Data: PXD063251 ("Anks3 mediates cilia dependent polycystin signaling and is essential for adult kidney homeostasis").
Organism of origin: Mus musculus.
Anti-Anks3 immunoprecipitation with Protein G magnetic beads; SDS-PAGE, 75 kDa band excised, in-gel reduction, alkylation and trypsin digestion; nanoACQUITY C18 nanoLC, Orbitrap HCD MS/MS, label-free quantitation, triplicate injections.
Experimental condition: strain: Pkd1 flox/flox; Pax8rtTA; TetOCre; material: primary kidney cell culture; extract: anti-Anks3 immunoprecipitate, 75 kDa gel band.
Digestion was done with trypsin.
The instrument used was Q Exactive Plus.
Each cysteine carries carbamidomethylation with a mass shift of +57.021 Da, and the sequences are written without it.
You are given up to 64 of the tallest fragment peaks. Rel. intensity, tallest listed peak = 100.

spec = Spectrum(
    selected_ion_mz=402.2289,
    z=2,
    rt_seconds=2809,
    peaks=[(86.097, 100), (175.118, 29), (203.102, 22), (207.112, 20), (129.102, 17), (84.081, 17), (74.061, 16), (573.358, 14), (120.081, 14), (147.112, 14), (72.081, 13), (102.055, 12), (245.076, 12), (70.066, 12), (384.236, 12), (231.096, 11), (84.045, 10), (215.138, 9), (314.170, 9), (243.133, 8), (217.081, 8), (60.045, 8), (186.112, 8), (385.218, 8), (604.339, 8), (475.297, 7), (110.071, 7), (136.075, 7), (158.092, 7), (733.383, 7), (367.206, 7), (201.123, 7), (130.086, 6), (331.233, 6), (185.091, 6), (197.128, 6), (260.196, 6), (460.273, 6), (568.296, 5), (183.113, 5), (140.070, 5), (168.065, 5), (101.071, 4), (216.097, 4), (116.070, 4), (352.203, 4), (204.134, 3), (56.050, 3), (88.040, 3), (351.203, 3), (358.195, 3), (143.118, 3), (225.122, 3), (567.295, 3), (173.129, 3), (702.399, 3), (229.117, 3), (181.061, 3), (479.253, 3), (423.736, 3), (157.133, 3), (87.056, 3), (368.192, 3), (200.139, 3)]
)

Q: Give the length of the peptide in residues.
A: Its length is 7 residues.

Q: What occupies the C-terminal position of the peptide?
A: K, lysine.

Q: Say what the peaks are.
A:
| m/z | ion |
|---|---|
| 74.061 | a1 |
| 84.045 | imm(E-H2O) |
| 84.081 | imm(K-NH3) |
| 86.097 | imm(L/I) |
| 102.055 | imm(E) |
| 129.102 | y1-H2O |
| 130.086 | y1-NH3 |
| 147.112 | y1 |
| 203.102 | a2 |
| 231.096 | b2 |
| 260.196 | y2 |
| 314.170 | int. IEA |
| 331.233 | y3 |
| 460.273 | y4 |
| 573.358 | y5 |
| 702.399 | y6 |

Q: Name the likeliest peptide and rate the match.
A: TEIEALK, 0.99

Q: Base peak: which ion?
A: What appears at m/z 86.097 is imm(L/I), namely the immonium ion of leucine or isoleucine.

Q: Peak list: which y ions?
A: y1, y2, y3, y4, y5 and y6.

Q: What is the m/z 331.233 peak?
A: Peak m/z 331.233 -> y3: the last 3 residues (ALK), charge 1+.

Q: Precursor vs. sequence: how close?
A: Calculated m/z: 402.2291; error: -0.5 ppm.